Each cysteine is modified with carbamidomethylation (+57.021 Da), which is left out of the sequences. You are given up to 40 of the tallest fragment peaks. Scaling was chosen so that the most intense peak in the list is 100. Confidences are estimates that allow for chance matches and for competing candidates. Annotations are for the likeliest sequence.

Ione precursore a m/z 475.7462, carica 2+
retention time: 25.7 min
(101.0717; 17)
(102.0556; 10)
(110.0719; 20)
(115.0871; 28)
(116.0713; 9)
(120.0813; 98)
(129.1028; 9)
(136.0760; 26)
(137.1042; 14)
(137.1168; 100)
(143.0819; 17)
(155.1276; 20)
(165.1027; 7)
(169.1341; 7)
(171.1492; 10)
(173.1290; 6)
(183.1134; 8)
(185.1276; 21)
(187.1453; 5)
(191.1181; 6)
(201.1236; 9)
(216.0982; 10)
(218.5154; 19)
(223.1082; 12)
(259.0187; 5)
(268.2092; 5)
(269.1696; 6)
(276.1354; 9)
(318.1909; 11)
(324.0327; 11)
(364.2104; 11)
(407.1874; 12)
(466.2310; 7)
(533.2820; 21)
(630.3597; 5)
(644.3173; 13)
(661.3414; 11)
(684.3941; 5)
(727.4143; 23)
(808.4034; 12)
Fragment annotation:
  155.1276 y1
  318.1909 y2
  533.2820 y4
  661.3414 y5
  808.4034 y6
  143.0819 b2
  137.1168 y1-H2O
  644.3173 y5-NH3
  115.0871 a2
  101.0717 imm(Q)
  120.0813 imm(F)
  136.0760 imm(Y)
Rank 1: AAFQSQYK[Label:13C(6)15N(2)]
Estimated probability: 0.99
Calculated monoisotopic mass: 949.4749 Da; Mass error: +3.1 ppm; Share of listed intensity explained: 57%; Bond coverage: 5 of 7; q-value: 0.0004

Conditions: Sample details: organism: Homo sapiens; hepatitis C virus; strain: Huh7.5; material: cell lysate streptavidin pull-down; extract: biotinylated proteins, streptavidin enrichment, in-gel trypsin digest. Digestion: trypsin. Fragmentation by HCD; spectra measured on Q Exactive.